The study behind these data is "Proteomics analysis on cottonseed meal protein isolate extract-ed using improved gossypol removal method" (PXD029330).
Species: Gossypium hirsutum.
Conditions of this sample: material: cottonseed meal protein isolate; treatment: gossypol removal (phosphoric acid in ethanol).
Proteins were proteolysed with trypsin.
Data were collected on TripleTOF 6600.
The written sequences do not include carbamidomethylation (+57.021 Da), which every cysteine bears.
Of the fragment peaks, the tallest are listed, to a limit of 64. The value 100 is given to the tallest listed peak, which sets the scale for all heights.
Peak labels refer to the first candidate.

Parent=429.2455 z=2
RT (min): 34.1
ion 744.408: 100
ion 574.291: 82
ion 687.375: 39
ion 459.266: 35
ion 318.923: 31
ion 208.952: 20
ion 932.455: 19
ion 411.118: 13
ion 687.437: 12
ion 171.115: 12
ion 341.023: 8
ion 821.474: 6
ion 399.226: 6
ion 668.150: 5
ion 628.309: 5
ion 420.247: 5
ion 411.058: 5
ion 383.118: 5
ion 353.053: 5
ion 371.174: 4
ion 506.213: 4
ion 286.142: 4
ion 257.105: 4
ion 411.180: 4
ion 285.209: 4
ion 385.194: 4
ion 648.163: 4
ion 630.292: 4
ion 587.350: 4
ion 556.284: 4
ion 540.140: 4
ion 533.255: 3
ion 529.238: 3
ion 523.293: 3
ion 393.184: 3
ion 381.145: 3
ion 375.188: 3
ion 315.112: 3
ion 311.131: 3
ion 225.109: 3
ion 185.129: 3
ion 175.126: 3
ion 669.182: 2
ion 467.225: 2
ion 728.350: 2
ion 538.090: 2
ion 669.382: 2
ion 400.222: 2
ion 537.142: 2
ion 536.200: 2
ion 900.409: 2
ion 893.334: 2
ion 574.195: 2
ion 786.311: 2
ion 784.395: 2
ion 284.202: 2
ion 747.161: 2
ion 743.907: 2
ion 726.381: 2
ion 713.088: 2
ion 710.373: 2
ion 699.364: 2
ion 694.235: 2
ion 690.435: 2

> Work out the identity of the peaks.
y4 459.266, y5 +D 574.291, y6 +I 687.375, y7 +G 744.408, b2 +LG 171.115, b3 +I 284.202, b4 +D 399.226, y5-H2O 556.284, y6-H2O 669.382, y7-H2O 726.381, parent-H2O²⁺ 420.247, internal GID 286.142

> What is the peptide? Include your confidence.
LGIDGNLR - 90%

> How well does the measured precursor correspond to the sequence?
The theoretical m/z is 429.2456, which gives an error of -0.3 ppm.

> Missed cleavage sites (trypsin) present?
Missed sites: 0.

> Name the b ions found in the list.
b2, b3 and b4.